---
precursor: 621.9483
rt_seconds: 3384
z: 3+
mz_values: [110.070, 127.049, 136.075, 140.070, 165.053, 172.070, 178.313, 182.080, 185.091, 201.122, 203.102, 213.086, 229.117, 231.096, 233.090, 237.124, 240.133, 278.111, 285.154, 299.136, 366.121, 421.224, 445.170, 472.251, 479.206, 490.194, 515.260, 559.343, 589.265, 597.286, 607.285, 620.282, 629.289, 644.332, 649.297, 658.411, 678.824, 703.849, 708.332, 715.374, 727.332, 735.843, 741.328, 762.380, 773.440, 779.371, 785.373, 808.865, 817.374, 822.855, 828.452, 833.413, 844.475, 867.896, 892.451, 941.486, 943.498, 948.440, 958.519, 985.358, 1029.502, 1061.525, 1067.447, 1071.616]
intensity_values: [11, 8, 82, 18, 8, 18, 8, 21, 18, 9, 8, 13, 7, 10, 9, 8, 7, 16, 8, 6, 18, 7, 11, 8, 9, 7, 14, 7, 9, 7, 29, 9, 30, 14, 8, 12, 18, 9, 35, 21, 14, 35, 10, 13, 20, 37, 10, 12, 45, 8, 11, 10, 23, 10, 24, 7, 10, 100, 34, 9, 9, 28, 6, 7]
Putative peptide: ETYNVC(nem)HLATGDM(ox)LR - 99%
Modified residues: N-ethylmaleimide on C6 and oxidation on M13 | Elemental formula: C78H122N22O27S2 | Mass error: -3.2 ppm | Share of listed intensity explained: 53% | Cleavages seen: 9 of 14 | Observed mass: 1862.823 Da
Matched peaks:
immonium H	110.070
immonium Y	136.075
a2	203.102
b2-H2O	213.086
b2	231.096
int YN	278.111
int C(nem)H	366.121
int C(nem)HL	479.206
b4-H2O	490.194
y9^2	515.260
b5-H2O	589.265
y5	607.285
b10-H2O^2	620.282
b10^2	629.289
y6-CH4SO	644.332
y11^2	678.824
y6	708.332
y7-CH4SO	715.374
y12-NH3^2	727.332
y12^2	735.843
y7	779.371
y13-CH4SO^2	785.373
y13-NH3^2	808.865
y13^2	817.374
y8-CH4SO	828.452
y14^2	867.896
y8	892.451
y9	1029.502
b8-H2O	1067.447

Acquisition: Species in the dataset: Yarrowia lipolytica and Rhodotorula toruloides. Conditions of this sample: strain: IFO0880; material: cells; method: label-free data-dependent acquisition, Orbitrap Fusion Lumos. Digestion enzyme: trypsin. Peptide fragmentation: HCD.